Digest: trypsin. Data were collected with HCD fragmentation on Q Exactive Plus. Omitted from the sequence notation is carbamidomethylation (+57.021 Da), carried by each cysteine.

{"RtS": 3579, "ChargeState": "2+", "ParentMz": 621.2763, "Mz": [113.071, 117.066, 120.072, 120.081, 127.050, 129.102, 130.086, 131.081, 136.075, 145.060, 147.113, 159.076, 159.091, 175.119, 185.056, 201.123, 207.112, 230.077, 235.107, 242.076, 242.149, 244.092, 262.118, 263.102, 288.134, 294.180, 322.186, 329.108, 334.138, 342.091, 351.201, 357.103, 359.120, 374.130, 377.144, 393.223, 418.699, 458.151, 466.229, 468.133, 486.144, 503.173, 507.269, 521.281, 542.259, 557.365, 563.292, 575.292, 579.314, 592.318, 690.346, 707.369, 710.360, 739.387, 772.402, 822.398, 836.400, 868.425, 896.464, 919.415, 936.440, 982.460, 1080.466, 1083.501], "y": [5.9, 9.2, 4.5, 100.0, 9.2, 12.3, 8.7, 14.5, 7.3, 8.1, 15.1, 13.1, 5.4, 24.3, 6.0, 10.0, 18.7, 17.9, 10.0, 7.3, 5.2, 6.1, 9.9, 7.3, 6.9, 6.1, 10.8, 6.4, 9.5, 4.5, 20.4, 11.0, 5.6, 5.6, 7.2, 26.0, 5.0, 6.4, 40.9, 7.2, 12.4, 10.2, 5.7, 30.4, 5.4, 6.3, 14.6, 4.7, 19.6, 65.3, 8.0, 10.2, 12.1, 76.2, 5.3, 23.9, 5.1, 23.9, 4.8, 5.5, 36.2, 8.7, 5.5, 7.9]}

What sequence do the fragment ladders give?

Taking the precursor at m/z 621.2763 with its charge of 2+, we get a neutral mass of 1240.538 Da.

y ions in order from the C-terminus, measured from water plus a proton (19.018):
y1 175.119: +156.101 = R
y2 322.186: +147.067 = F
y3 393.223: +71.037 = A
y4 521.281: +128.058 = Q
y5 592.318: +71.037 = A
y6 739.387: +147.069 = F
y7 868.425: +129.038 = E
From: last y ion; to: whole peptide (MH+); difference: 373.12 = residues not identified by this step

b ions: N-terminus first, starting mass one proton (1.007):
b2 145.060: +144.053 = a mass that would fit G + S
b4 374.130: +229.070 = a mass that would fit D + N
b5 503.173: +129.043 = E

Result: [144.053 Da][229.070 Da]EFAQAFR, incomplete where a mass is shown.

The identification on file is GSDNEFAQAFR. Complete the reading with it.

144.053: GS, 144.053 by calculation
229.070: DN, 229.070 by calculation
The whole peptide comes to 1240.547 Da, against 1240.538 measured.

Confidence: 90%
Peak assignments:
ion	m/z
y1	175.119
y2	322.186
y3	393.223
y4	521.281
y5	592.318
y6	739.387
y7	868.425
b2	145.060
b4	374.130
b5	503.173
y5-NH3	575.292
y9-NH3	1080.466
b2-H2O	127.050
b3-H2O	242.076
b4-NH3	357.103
b5-NH3	486.144
a2	117.066
internal-DN	230.077
internal-NE	244.092
internal-DNE	359.120
immonium F	120.081